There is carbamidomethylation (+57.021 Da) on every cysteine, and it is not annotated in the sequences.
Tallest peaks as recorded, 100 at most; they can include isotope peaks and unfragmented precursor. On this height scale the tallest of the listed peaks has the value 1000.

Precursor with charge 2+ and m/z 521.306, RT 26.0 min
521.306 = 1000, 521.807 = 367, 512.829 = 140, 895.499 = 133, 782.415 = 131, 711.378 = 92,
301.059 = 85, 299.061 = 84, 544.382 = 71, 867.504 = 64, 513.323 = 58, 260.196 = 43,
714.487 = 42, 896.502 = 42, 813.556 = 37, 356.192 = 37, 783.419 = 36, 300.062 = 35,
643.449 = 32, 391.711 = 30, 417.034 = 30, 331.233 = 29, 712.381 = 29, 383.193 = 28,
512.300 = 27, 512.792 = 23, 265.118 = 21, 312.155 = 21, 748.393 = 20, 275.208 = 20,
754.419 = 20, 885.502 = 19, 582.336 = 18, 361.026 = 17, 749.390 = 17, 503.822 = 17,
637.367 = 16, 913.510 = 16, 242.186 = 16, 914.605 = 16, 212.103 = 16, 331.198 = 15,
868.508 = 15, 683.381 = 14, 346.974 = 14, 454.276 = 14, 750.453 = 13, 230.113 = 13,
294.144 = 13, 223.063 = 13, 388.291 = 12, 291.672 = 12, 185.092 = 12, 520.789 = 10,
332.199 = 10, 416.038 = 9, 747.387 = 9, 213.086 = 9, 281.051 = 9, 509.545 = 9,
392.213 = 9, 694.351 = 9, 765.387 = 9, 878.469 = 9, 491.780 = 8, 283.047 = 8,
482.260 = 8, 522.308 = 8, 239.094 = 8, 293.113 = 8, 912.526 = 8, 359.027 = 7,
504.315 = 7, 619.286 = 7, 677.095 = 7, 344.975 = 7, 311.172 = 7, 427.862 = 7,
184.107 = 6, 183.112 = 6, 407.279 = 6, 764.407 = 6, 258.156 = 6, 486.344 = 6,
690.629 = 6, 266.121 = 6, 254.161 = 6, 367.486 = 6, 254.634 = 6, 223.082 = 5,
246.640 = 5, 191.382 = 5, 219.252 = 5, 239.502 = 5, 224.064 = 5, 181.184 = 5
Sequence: RPSIQEALK, probability 0.99
Mods: none
Molecular formula: C45H80N14O14
Calculated mass: 1040.5978 Da
Explained intensity: 65%
Cleavages seen: 7 of 8
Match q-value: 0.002
Source protein: Altered inheritance of mitochondria protein 21 (CTHT_0042770, G0SAM1)
Residues: 443-451
Measured neutral mass: 1040.597 Da
Fragment annotation: y(2)-H2O (242.19), b(2) (254.16), y(2) (260.20), b(5)²⁺ (291.67), y(3) (331.23), b(6)²⁺ (356.19), b(7)²⁺ (391.71), b(7)²⁺ isotope (392.21), b(4) (454.28), parent-H2O²⁺ (512.30), parent-NH3²⁺ (512.79), parent²⁺ (521.31), parent²⁺ isotope (521.81), parent²⁺ 2nd isotope (522.31), b(5) (582.34), a(6) (683.38), b(6)-NH3 (694.35), b(6) (711.38), b(6) isotope (712.38), a(7) (754.42), b(7)-H2O (764.41), b(7)-NH3 (765.39), b(7) (782.42), b(7) isotope (783.42), a(8) (867.50), a(8) isotope (868.51), b(8)-NH3 (878.47), y(8) (885.50), b(8) (895.50), b(8) isotope (896.50)

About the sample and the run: The biological material was derived from Thermochaetoides thermophila. Sample details: material: purified mitochondrial complex I. Protease: trypsin. Tandem mass spectra were obtained on Orbitrap Fusion Lumos by means of HCD fragmentation.